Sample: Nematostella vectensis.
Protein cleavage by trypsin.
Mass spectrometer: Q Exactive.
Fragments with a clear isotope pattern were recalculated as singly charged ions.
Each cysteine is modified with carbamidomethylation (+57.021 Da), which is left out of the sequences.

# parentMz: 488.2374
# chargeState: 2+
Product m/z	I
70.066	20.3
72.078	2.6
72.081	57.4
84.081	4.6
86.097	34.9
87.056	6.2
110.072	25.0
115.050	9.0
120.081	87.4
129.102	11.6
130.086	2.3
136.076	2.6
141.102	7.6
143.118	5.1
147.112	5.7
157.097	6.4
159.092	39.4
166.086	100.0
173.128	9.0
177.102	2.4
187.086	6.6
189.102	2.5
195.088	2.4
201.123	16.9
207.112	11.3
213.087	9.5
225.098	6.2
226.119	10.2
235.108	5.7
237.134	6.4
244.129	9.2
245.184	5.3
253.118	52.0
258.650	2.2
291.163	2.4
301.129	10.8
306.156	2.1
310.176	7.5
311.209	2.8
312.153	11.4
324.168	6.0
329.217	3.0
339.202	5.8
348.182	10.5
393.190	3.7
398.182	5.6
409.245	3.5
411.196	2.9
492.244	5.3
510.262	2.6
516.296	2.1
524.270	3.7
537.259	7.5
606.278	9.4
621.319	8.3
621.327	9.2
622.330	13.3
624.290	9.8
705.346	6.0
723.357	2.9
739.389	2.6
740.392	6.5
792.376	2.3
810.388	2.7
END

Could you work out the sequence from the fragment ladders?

The neutral mass of the precursor (m/z 488.2374, 2+) is 974.460 Da.

The b series is read from the N-terminus and starts from a proton (1.007):
b(n) 115.050: +114.043 = possibly N, or G + G
b(n) 301.129: +186.079 = W
b(n) 537.259: +236.130 = a gap that fits H + V (order open)
b(n) 624.290: +87.031 = S
b(n) 723.357: +99.067 = V
b(n) 810.388: +87.031 = S
Step from the last b ion to MH+ less water: 147.07 = F

Partial sequence: [114.043 Da]W[236.130 Da]SVSF.

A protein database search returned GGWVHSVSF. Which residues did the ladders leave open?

114.043: GG, 114.043 by calculation
236.130: VH, 236.127 by calculation
Calculated mass 974.461 Da; observed 974.460 Da.

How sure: 99%
What each peak is: 166.086: y1, 253.118: y2, 115.050: b2, 301.129: b3, 537.259: b5, 624.290: b6, 723.357: b7, 810.388: b8, 235.108: y2-H2O, 606.278: b6-H2O, 705.346: b7-H2O, 792.376: b8-H2O, 87.056: a2, 225.098: HS internal, 237.134: VH internal, 306.156: VHS-H2O internal, 324.168: VHS internal, 411.196: HSVS internal, 72.081: immonium V, 110.072: immonium H, 120.081: immonium F, 159.092: immonium W